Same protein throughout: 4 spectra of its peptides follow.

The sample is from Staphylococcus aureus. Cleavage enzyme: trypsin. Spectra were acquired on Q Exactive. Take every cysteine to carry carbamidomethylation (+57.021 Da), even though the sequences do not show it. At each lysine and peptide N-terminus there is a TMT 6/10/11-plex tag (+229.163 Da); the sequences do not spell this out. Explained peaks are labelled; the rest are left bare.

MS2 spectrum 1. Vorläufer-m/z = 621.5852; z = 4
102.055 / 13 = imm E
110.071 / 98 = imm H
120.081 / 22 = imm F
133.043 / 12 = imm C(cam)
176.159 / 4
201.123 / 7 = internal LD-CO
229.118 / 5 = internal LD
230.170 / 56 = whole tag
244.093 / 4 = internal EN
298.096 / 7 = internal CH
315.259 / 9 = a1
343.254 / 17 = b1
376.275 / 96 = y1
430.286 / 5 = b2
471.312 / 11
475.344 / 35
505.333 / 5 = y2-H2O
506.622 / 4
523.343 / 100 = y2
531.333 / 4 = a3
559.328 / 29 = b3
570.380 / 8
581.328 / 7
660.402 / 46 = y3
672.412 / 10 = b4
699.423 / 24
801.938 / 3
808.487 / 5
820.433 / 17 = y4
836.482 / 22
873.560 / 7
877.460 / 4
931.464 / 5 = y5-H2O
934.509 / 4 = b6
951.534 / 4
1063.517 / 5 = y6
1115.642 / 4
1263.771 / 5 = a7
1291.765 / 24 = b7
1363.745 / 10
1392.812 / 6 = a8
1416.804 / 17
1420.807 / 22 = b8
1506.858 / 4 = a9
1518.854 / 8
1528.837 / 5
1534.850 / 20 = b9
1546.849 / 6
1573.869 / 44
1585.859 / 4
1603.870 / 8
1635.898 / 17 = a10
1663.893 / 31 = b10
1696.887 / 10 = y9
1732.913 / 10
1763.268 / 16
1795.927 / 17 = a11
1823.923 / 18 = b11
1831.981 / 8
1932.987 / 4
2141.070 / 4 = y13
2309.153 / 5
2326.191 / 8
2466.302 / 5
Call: ISELDFKENECHFK
Confidence: near certain, 99%
Alternatives: none in contention

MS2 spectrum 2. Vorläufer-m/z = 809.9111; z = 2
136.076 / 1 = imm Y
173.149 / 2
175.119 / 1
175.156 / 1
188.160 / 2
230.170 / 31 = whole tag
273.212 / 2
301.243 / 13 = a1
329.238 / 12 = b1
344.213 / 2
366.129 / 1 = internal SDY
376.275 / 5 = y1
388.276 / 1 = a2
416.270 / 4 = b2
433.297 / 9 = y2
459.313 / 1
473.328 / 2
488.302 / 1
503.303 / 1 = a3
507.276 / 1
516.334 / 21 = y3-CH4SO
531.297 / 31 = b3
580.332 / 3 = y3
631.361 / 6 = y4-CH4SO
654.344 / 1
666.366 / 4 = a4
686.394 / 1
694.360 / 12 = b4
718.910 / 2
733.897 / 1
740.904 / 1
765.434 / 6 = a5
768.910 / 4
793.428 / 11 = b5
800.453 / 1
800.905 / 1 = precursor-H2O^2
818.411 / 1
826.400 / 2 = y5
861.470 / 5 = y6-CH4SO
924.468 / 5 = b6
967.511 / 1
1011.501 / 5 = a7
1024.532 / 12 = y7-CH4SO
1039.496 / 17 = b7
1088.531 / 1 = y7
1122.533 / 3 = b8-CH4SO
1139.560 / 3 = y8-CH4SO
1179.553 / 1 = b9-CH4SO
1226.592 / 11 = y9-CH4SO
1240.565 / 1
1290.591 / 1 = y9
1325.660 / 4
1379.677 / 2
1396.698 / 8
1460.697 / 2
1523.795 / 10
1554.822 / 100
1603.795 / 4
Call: VSDYVMDM[Oxidation]GK
Confidence: near certain, 99%
Alternatives: none in contention

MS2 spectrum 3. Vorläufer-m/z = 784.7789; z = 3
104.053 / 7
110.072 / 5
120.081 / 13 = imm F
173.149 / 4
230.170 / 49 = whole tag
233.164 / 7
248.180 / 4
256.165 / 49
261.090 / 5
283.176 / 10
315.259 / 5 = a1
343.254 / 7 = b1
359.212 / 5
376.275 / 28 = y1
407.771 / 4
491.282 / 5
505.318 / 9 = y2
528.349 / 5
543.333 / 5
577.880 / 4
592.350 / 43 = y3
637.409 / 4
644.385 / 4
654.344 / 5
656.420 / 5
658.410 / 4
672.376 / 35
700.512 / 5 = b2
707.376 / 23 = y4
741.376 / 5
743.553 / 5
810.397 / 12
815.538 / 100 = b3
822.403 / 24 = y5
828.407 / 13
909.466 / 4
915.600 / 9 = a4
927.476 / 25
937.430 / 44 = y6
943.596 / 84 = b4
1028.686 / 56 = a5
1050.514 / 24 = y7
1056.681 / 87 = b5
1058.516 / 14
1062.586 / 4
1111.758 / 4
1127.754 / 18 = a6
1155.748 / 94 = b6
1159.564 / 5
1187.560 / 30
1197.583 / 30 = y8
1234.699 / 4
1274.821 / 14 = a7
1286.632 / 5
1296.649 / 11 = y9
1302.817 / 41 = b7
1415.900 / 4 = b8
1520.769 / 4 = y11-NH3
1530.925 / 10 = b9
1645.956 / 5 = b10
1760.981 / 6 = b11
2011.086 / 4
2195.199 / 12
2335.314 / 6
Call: IKDQIVFIDDDSEK
Confidence: near certain, 99%
Alternatives: none in contention

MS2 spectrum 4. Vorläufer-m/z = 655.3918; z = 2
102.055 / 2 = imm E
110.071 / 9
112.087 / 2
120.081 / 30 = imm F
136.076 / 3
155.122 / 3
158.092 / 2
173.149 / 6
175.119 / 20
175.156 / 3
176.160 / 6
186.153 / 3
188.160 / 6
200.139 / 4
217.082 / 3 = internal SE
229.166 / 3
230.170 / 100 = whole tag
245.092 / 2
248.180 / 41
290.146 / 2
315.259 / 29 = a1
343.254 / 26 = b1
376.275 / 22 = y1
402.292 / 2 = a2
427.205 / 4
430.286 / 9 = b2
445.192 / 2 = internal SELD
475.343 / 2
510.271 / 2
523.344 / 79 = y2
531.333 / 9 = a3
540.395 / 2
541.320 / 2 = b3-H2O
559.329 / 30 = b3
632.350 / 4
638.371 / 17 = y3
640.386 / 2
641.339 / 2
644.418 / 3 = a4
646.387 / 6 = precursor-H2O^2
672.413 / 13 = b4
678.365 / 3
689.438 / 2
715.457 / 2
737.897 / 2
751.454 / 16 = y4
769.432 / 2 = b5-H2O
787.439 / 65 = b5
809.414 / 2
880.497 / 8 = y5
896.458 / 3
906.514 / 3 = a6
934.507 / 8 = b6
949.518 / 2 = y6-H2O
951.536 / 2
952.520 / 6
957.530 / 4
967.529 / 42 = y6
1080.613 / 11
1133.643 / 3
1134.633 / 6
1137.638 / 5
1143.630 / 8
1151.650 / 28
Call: ISELDFK
Confidence: near certain, 99%
Alternatives: none in contention

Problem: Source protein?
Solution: tRNA pseudouridine synthase B (truB, P65854).

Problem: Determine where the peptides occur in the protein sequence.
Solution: VSDYVMDMGK (56-65), ISELDFK (155-161), ISELDFKENECHFK (155-168), IKDQIVFIDDDSEK (270-283).

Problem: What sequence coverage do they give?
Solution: 38 of 305 amino acid residues (12%).